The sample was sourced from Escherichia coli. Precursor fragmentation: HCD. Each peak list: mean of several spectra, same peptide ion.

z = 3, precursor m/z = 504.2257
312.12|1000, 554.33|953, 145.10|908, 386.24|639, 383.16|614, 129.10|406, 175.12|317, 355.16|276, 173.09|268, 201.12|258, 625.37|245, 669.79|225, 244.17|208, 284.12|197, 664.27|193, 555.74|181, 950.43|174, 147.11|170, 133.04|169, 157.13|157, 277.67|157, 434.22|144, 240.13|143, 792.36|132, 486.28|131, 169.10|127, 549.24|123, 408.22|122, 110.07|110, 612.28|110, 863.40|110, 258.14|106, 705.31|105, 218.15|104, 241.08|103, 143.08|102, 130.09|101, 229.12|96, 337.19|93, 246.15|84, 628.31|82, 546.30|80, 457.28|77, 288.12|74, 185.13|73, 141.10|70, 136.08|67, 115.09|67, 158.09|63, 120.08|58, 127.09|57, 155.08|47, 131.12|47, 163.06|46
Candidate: TADLC[+57.0215]SAKDDC[+57.0215]VR - near certain, 99%
Formula: C58H99N19O24S2
Monoisotopic mass: 1509.6552 Da
Organism: Escherichia coli
Order not fixed by the main ion series: C11-V12
Assigned peaks:
- 145.10: a2
- 175.12: y1
- 173.09: b2
- 669.79: y11²⁺
- 664.27: y5
- 555.74: y9²⁺
- 950.43: y8
- 133.04: imm. C(cam)
- 434.22: y3
- 792.36: y6
- 549.24: y4
- 612.28: y10²⁺
- 863.40: y7
- 705.31: y12²⁺
- 288.12: b3
- 158.09: y1-NH3
- 155.08: b2-H2O